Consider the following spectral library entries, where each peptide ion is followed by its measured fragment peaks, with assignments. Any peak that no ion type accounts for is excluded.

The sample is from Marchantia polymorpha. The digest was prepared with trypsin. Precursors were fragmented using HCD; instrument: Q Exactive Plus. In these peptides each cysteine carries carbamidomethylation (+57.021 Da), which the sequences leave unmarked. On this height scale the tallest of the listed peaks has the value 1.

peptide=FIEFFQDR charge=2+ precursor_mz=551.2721
[101.071, 0.02] imm. Q
[102.055, 0.03] imm. E
[112.087, 0.01] imm. R-NH3
[120.081, 0.77] imm. F
[158.092, 0.02] y1-NH3
[175.119, 0.18] y1
[215.138, 0.04] IE-CO internal
[233.164, 1.00] a2
[243.133, 0.04] IE internal
[249.122, 0.03] EF-CO internal
[259.108, 0.01] EF-H2O internal
[261.159, 0.25] b2
[273.118, 0.01] y2-NH3
[276.135, 0.02] FQ internal
[277.118, 0.02] EF internal
[283.139, 0.02] y4²⁺
[290.146, 0.04] y2
[295.143, 0.02] FF internal
[390.201, 0.06] b3
[401.175, 0.04] y3-NH3
[406.178, 0.01] EFF-H2O internal
[418.203, 0.08] y3
[424.185, 0.01] EFF internal
[548.244, 0.02] y4-NH3
[565.271, 0.17] y4
[695.314, 0.01] y5-NH3
[712.339, 0.39] y5
[823.371, 0.12] y6-H2O
[824.362, 0.04] y6-NH3
[841.381, 1.00] y6
[954.466, 0.07] y7
P(correct): 99%

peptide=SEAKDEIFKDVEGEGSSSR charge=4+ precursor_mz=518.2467
[102.055, 0.60] imm. E
[120.081, 0.47] imm. F
[175.119, 0.24] y1
[189.086, 0.27] a2
[217.081, 0.27] b2
[218.610, 0.09] y4²⁺
[238.116, 0.14] y5-H2O²⁺
[262.150, 0.24] y2
[349.183, 0.54] y3
[436.215, 0.27] y4
[475.228, 0.14] y5-H2O
[493.235, 1.00] y5
[531.242, 0.10] b5
[573.277, 0.08] b10-H2O²⁺
[582.283, 0.20] b10²⁺
[631.815, 0.08] b11²⁺
[660.280, 0.20] b6
[724.844, 0.11] b13²⁺
[773.370, 0.18] b7
[920.428, 0.13] b8
P(correct): 99%

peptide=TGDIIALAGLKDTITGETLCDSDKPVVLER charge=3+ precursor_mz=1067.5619
[175.119, 0.34] y1
[274.102, 0.60] b3
[359.191, 0.28] a4
[387.186, 0.56] b4
[417.246, 0.20] y3
[420.767, 0.32] y7²⁺
[472.275, 0.15] a5
[500.270, 0.27] b5
[516.312, 0.09] y4
[521.798, 0.19] y9²⁺
[543.312, 0.11] a6
[553.295, 0.19] b6-H2O
[571.308, 0.46] b6
[659.325, 0.20] y11²⁺
[666.381, 0.11] b7-H2O
[684.390, 0.22] b7
[712.432, 0.64] y6
[715.867, 0.11] y12²⁺
[755.427, 0.22] b8
[766.394, 0.19] y13²⁺
[812.449, 0.13] b9
[840.529, 0.39] y7
[859.425, 0.13] y15²⁺
[877.470, 0.12] b18-NH3²⁺
[909.944, 0.13] y16²⁺
[1042.587, 0.24] y9
[1061.890, 0.42] prec-NH3³⁺
[1074.527, 0.21] y19²⁺
[1138.573, 0.29] y20²⁺
[1157.612, 0.19] y10
[1195.119, 0.11] y21²⁺
[1195.615, 0.20] y21²⁺ iso1
[1223.632, 0.67] y22²⁺
[1259.150, 0.59] y23²⁺
[1259.645, 1.00] y23²⁺ iso1
[1315.695, 0.25] y24²⁺
[1316.187, 0.50] y24²⁺ iso1
[1317.647, 0.37] y11
[1351.214, 0.39] y25²⁺
[1351.704, 0.87] y25²⁺ iso1
[1382.787, 0.10] b14
[1407.756, 0.14] y26²⁺
[1408.245, 0.29] y26²⁺ iso1
[1430.727, 0.12] y12
[1531.774, 0.09] y13
[1717.840, 0.08] y15
P(correct): 99%